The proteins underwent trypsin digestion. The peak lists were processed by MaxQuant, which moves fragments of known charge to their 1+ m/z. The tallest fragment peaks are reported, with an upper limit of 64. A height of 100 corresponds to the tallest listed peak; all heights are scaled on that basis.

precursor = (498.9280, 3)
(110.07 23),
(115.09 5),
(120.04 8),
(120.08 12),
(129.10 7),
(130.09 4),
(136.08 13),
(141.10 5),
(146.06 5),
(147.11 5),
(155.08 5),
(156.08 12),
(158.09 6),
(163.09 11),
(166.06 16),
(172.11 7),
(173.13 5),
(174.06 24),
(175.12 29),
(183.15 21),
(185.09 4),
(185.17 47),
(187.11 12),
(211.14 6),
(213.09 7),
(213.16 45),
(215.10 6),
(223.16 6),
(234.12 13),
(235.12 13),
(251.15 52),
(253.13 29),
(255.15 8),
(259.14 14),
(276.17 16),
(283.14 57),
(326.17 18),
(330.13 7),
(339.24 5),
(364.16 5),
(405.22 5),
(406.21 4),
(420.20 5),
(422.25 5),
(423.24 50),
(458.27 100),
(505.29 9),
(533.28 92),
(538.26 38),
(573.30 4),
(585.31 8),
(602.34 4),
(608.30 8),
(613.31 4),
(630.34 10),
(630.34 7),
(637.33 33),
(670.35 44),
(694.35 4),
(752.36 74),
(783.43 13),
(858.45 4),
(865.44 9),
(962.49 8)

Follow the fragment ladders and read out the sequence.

Since the precursor at m/z 498.9280 has charge 3+, its neutral mass is 1493.762 Da.

The y ions, taken from the C-terminus, build up from water plus a proton (19.018):
y1 175.12: +156.10 = R
y2 276.17: +101.05 = T
y3 423.24: +147.07 = F
y4 538.26: +115.02 = D
y5 637.33: +99.07 = V
y6 752.36: +115.03 = D
y7 865.44: +113.08 = L/I
y8 962.49: +97.05 = P
The last y ion falls 532.28 short of MH+, which corresponds to a gap, left open

b series | from N-terminus | start H+ (1.007):
b2 251.15: +250.14 = a gap that may be H + L/I (this step gives no order)
b4 405.22: +154.07 = a gap that may be G + P (this step gives no order)
b5 533.28: +128.06 = Q
b6 630.34: +97.06 = P
b8 858.45: +228.11 = a gap that may be D + L/I, or E + V, or M + P (this step gives no order)

The steps fix (250.14 Da)(154.07 Da)QPLDVDFTR, where a mass stands for residues that they leave open. I and L are not distinguished.

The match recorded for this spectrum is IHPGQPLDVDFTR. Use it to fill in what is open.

IH accounts for the 250.14 gap (calc. 250.143).
PG accounts for the 154.07 gap (calc. 154.074).
The peptide's calculated mass is 1493.763 Da.

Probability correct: 99%
Fragment annotation: [(110.07, "imm H"), (120.08, "imm F"), (155.08, "PG internal"), (158.09, "y1-NH3"), (175.12, "y1"), (183.15, "PL-CO internal"), (187.11, "DV-CO internal"), (211.14, "PL internal"), (215.10, "DV internal"), (223.16, "a2"), (235.12, "HP internal"), (251.15, "b2"), (259.14, "y2-NH3"), (276.17, "y2"), (283.14, "PGQ internal"), (326.17, "PLD internal"), (330.13, "DVD internal"), (405.22, "b4"), (406.21, "y3-NH3"), (420.20, "HPGQ internal"), (423.24, "y3"), (505.29, "a5"), (533.28, "b5"), (538.26, "y4"), (602.34, "a6"), (608.30, "PGQPLD internal"), (613.31, "b6-NH3"), (630.34, "b6"), (637.33, "y5"), (752.36, "y6"), (858.45, "b8"), (865.44, "y7"), (962.49, "y8")]